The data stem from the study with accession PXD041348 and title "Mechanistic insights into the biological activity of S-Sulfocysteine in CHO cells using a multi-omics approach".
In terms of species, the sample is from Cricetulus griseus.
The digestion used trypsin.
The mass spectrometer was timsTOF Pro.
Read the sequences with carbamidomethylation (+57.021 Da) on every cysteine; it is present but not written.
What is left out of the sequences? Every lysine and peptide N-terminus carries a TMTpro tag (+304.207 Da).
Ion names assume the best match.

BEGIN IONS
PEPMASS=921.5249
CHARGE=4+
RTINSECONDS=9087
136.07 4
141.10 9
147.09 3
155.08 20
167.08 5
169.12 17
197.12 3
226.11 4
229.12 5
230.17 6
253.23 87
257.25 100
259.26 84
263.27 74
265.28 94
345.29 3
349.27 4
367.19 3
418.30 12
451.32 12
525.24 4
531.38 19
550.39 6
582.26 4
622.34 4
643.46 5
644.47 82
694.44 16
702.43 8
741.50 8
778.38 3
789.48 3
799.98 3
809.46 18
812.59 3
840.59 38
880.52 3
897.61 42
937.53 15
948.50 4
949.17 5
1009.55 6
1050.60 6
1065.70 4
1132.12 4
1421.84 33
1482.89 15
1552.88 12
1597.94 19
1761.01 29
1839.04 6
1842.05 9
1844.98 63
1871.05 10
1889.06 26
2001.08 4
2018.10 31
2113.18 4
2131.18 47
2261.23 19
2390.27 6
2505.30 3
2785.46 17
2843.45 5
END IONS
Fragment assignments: y1 +K = 451.32, y2 +V = 550.39, y4 +GS = 694.44, y5 +D = 809.46, y6 +Q = 937.53, y7 +L = 1050.60, y9 +DK = 1597.94, y10 +Y = 1761.01, y11 +Q = 1889.06, y12 +E = 2018.10, y12^2 = 1009.55, y13 +L = 2131.18, y15 +QM = 2390.27, y21 = 2843.45, y21^3 = 948.50, b1 +L = 418.30, b2 +I = 531.38, b3 +L = 644.47, b5 +PV = 840.59, b6 +G = 897.61, b8 +PA = 1065.70, b12 = 1421.84, b13 +M = 1552.88, y11-H2O = 1871.05, y12-NH3 = 2001.08, y13-H2O = 2113.18, a5 = 812.59, internal-GP = 155.08, internal-PAGGNQ = 525.24, internal-DKLQ = 789.48
Shortlist:
- LILPVGPAGGNQMLEQYDKLQDGSVK (0.99)
Modifications: only the fixed ones | Monoisotopic mass: 3682.0586 Da | Precursor error: +3.2 ppm | Share of listed intensity explained: 44% | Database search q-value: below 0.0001 | Neutral mass: 3682.070 Da | Order not fixed by the main ion series: P4-V5, P7-A8, G9-N11, D18-K19, G23-S24